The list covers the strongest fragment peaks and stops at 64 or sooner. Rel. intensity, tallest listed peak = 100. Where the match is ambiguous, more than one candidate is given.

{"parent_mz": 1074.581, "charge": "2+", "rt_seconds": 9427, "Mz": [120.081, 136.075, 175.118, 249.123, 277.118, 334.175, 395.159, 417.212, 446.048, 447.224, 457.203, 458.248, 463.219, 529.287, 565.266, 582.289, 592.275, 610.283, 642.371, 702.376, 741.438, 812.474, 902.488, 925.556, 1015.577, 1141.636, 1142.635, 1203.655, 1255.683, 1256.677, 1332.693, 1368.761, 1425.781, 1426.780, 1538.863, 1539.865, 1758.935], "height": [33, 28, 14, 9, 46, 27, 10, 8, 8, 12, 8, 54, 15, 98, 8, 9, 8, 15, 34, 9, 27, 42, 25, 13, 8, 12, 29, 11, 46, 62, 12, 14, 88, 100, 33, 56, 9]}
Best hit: no reliable match

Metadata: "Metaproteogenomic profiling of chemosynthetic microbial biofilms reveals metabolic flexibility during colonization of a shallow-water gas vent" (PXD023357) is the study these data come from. Sample conditions: organism: microbial mat metagenome (Epsilon- and Gammaproteobacteria); material: filamentous microbial biofilm; setting: shallow-water marine gas vent, about 3 m depth; extract: total protein, Laemmli buffer and urea, in-gel trypsin digest; method: label-free nanoLC-MS/MS, C18, Q Exactive HF, data-dependent acquisition. The enzyme used for digestion was trypsin.